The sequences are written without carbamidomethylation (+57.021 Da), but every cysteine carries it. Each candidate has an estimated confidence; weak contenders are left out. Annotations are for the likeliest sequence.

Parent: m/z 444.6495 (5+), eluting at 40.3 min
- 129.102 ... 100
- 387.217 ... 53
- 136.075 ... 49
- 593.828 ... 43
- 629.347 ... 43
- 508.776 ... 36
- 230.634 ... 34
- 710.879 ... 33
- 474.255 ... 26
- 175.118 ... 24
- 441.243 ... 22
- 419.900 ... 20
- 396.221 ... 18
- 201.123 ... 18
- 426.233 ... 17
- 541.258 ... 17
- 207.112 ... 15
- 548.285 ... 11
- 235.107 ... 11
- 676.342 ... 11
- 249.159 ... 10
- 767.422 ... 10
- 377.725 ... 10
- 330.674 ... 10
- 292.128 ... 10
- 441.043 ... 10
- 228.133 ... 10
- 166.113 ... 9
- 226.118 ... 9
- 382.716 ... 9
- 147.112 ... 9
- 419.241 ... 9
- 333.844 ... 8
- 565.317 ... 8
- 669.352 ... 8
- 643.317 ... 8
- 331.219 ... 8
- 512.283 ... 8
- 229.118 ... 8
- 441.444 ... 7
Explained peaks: y1+ at 175.12, y2+ at 331.22, y2++ at 166.11, y3++ at 230.63, y5++ at 330.67, y6++ at 387.22, y8++ at 508.78, y9++ at 565.32, y10++ at 593.83, y10+++ at 396.22, y11++ at 629.35, y11+++ at 419.90, y12++ at 710.88, y12+++ at 474.26, y13++ at 767.42, y5-NH3+ at 643.32, b4-NH3+ at 426.23, b5-NH3+ at 541.26, b6-NH3+ at 669.35, prec-H2O^5 at 441.04, prec-NH3^5 at 441.24, int(DL-CO) at 201.12, int(YA-CO) at 207.11, int(DL) at 229.12, int(YA) at 235.11, int(YAG) at 292.13, immonium Y at 136.08, prec-NH3^5 iso1 at 441.44
First choice: QSKVDKLYAGLKDLAEERR
ID confidence: 99%
Modified residues: none
Elemental formula: C96H163N29O31
Theoretical neutral mass: 2218.2070 Da
Intensity explained: 74%
Backbone bonds with an ion: 11 of 18
Source protein: Spectrin beta chain, non-erythrocytic 1 (SPTBN1, Q01082)
Stretches of unproven order: Q1-K6, K12-D13, A15-E16

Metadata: Organism(s): Homo sapiens. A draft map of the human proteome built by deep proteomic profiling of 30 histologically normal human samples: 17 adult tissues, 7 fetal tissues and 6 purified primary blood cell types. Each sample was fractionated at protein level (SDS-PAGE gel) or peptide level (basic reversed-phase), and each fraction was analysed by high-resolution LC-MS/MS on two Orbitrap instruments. Conditions of this sample: clinical group: histologically normal; time: fetal; material: testis; extract: basic reversed-phase peptide fractionation; method: basic reversed-phase fractionation, LTQ Orbitrap Elite; fraction: 29. Protease: trypsin. Ion dissociation was performed by HCD.